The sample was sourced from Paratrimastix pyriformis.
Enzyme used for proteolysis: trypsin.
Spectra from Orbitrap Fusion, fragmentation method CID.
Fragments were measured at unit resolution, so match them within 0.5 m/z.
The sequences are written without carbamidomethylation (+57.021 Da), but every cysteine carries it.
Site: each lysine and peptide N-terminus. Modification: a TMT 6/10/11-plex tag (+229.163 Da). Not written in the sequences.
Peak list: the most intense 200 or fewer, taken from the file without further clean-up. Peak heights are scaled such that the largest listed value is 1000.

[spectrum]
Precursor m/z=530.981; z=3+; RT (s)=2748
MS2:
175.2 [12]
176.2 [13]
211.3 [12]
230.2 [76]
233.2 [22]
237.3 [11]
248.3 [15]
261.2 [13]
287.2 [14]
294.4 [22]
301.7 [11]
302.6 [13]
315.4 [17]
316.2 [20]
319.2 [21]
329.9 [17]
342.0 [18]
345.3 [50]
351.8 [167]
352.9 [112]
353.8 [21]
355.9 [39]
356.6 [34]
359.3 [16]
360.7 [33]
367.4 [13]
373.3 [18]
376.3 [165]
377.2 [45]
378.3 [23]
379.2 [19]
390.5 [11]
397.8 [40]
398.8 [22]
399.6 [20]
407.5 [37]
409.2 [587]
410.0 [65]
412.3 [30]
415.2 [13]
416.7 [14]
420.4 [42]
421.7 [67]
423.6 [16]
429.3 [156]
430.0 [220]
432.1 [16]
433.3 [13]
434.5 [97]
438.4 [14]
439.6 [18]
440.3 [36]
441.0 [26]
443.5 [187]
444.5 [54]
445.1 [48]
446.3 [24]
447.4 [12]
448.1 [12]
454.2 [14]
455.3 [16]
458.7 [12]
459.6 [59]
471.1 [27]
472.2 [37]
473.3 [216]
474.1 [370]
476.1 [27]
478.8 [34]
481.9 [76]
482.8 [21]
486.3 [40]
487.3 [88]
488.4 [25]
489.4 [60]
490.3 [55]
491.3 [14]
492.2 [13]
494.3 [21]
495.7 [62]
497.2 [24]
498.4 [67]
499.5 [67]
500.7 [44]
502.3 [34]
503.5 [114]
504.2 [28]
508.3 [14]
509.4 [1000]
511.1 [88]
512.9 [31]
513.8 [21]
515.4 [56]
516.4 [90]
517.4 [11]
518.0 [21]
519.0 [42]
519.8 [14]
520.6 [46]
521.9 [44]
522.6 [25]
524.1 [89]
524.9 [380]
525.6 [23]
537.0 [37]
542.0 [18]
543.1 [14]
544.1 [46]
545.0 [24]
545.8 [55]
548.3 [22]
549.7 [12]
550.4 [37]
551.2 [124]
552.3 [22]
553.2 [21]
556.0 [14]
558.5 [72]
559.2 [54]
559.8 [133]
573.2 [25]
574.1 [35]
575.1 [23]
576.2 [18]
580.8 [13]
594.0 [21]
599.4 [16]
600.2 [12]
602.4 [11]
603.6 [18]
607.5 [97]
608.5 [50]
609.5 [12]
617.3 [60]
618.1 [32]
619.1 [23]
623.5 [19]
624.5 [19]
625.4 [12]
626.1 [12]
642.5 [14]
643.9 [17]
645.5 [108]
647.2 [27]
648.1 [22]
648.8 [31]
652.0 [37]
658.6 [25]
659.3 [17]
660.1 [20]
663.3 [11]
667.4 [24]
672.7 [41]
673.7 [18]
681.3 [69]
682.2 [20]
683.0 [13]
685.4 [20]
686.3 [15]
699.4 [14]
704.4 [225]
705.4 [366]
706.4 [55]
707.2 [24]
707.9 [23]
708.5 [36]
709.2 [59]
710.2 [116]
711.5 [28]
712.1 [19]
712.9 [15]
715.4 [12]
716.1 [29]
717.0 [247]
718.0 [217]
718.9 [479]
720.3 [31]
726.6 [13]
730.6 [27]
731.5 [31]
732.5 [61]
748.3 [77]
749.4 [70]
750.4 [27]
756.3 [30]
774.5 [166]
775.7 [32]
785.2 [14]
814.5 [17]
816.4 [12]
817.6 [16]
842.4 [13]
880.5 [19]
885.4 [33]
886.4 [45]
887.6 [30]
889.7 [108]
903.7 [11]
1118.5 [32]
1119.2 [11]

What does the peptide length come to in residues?
It has 8 residues.

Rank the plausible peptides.
KDDETAPK
Reliability: 99%

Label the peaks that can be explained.
376.3 (y(1)), 473.3 (y(2)), 645.5 (y(4)), 774.5 (y(5)), 351.8 (b(2)^2+), 409.2 (b(3)^2+), 474.1 (b(4)^2+), 524.1 (b(5)^2+), 1118.5 (b(6)), 559.8 (b(6)^2+), 377.2 (y(1) isotope), 775.7 (y(5) isotope)

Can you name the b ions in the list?
b2, b3, b4, b5 and b6.

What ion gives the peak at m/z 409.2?
At m/z 409.2 the ion is b(3)^2+, which denotes the first 3 residues (KDD), charge 2+.

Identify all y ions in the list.
y1, y2, y4 and y5.